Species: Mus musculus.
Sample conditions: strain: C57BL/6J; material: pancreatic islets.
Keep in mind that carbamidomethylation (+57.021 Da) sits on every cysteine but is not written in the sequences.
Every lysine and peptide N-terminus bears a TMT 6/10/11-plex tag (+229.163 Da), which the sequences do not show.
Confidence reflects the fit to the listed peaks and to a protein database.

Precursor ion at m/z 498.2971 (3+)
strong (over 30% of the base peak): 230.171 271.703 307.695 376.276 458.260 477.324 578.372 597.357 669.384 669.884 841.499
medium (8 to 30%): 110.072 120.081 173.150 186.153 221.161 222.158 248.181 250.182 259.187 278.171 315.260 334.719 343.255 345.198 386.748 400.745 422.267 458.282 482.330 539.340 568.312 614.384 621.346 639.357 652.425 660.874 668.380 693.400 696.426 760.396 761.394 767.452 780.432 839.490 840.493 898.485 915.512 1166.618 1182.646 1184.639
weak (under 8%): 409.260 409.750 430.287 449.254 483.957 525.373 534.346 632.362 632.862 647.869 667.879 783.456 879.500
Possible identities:
- IRN[Deamidated]VSDTTK - 0.99
Modified residues: deamidation on N3
Error: +2.2 ppm
Share of listed intensity explained: 53%
Cleavages seen: 8 of 8
From protein: Tyrosine-protein phosphatase non-receptor type substrate 1 (Sirpa, P97797)
Position in protein: 90-98
Protein's organism: Mus musculus
Annotation: 458.260 b6^2, 230.171 cleaved tag, 597.357 b3-NH3, 376.276 y1, 578.372 y3, 307.695 b3^2, 477.324 y2, 915.512 b6, 898.485 b6-NH3, 780.432 y5, 693.400 y4, 696.426 b4-NH3, 250.182 b2^2, 482.330 b2-NH3, 343.255 b1, 400.745 b5^2, 614.384 b3, 315.260 a1, 879.500 y6, 783.456 b5-NH3, 449.254 b6-H2O^2